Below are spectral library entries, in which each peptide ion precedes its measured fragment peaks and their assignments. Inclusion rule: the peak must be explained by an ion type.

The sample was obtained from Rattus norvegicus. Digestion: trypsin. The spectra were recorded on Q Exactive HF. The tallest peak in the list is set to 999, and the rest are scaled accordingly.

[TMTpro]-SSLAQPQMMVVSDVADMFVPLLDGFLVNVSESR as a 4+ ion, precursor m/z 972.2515
(120.081 100) F immonium
(175.119 29) y1
(183.149 60) PL-CO internal
(198.124 19) QP-CO internal
(211.144 60) PL internal
(226.119 205) QP internal
(262.151 45) y2
(286.140 17) DVA internal
(302.135 21) VSD internal
(324.229 17) PLL internal
(357.159 95) PQM internal
(391.194 26) y3
(392.247 20) b1
(394.143 18) DMF internal
(401.203 15) VVSD internal
(439.255 55) PLLD internal
(478.226 55) y4
(479.279 34) b2
(488.199 81) PQMM internal
(564.368 17) a3
(577.294 22) y5
(587.268 81) PQMMV internal
(592.363 133) b3
(643.346 15) PLLDGF internal
(663.400 261) b4
(686.337 54) PQMMVV internal
(691.337 130) y6
(763.464 55) a5
(790.406 99) y7
(791.458 999) b5
(903.489 119) y8
(999.538 27) b7-NH3
(1016.570 285) b7
(1050.557 43) y9
(1107.580 251) y10
(1130.584 23) b8-NH3
(1147.610 431) b8
(1222.607 202) y11
(1261.626 17) b9-NH3
(1278.651 213) b9
(1335.691 119) y12
(1377.719 173) b10
(1448.776 37) y13
(1476.788 62) b11
(1527.819 29) y14-H2O
(1545.828 758) y14
(1644.895 68) y15
(1791.965 25) y16
Reliability: very strong

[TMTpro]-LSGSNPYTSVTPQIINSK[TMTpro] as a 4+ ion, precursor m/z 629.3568
(198.124 42) PQ-CO internal
(226.119 303) PQ internal
(233.128 96) PY-CO internal
(261.123 36) PY internal
(270.145 31) TSV-H2O internal
(288.155 31) TSV internal
(305.214 46) whole tag
(327.166 40) TPQ internal
(339.203 122) PQI internal
(344.160 46) PYT-H2O internal
(362.171 42) PYT internal
(389.203 25) TSVT internal
(418.298 100) b1
(440.250 33) TPQI internal
(451.320 186) y1
(452.286 26) PQII internal
(505.330 58) b2
(538.352 289) y2
(552.339 55) y7^2
(562.352 87) b3
(621.389 29) a4
(631.373 98) b4-H2O
(634.385 30) y3-H2O
(635.368 120) y3-NH3
(649.319 41) PYTSVT internal
(649.384 166) b4
(652.395 563) y3
(735.432 86) a5
(745.415 89) b5-H2O
(748.452 78) y4-NH3
(763.427 999) b5
(765.479 234) y4
(843.451 37) b6-NH3
(860.477 93) b6
(861.537 25) y5-NH3
(878.562 80) y5
(995.548 40) a7
(1006.516 33) b7-NH3
(1023.542 97) b7
(1086.649 43) y7-NH3
(1103.674 73) y7
(1107.566 24) b8-NH3
(1124.589 77) b8
(1193.607 109) b9-H2O
(1204.721 23) y8
(1292.677 80) b10-H2O
(1393.720 102) b11-H2O
(1411.737 99) b11
(1490.792 36) b12-H2O
Reliability: very strong